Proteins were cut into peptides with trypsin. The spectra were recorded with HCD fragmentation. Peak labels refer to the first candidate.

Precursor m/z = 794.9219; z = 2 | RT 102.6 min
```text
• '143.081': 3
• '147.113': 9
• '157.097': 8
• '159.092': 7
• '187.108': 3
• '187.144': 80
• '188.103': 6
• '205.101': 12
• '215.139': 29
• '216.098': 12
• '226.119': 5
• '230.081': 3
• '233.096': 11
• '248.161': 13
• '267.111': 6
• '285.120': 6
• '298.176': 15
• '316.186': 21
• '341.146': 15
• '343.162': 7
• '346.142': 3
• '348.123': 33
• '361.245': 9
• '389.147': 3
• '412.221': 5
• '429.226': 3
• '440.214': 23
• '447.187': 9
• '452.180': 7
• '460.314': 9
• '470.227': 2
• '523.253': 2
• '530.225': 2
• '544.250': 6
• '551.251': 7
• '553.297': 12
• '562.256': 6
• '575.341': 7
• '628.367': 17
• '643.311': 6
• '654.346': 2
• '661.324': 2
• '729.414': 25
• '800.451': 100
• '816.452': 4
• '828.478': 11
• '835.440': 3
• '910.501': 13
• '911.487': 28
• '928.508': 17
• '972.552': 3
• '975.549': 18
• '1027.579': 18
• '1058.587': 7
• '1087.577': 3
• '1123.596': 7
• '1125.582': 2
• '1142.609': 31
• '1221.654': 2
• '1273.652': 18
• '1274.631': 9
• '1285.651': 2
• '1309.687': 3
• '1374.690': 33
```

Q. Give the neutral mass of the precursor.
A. Using (m/z − 1.00728) × 2, the mass is 1587.829 Da.

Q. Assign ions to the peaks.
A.
  147.11 y1
  248.16 y2
  361.25 y3
  460.31 y4
  575.34 y5
  800.45 y7
  928.51 y8
  1027.58 y9
  1142.61 y10
  1273.65 y11
  1374.69 y12
  215.14 b2
  316.19 b3
  562.26 b5
  661.32 b6
  910.50 y8-H2O
  911.49 y8-NH3
  1125.58 y10-NH3
  298.18 b3-H2O
  544.25 b5-H2O
  643.31 b6-H2O
  187.14 a2
  205.10 internal-TM-CO
  226.12 internal-QP
  233.10 internal-TM
  341.15 internal-PQD
  343.16 internal-DVQ
  346.14 internal-MDV
  348.12 internal-TMD
  440.21 internal-DVQP
  553.30 internal-PQDVI
  654.35 internal-PQDVIT

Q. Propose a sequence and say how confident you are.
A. {"TITMDVQPQDVITK": 0.90}

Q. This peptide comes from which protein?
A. Band 7 domain-containing protein (B9G79_07685, A0A1Z3N7P0, Bdellovibrio bacteriovorus), residues 61 to 74.

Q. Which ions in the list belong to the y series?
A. y1, y2, y3, y4, y5, y7, y8, y9, y10, y11 and y12.

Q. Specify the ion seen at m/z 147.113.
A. Ion y1 is the peak at m/z 147.113: the last residue (K), charge 1+.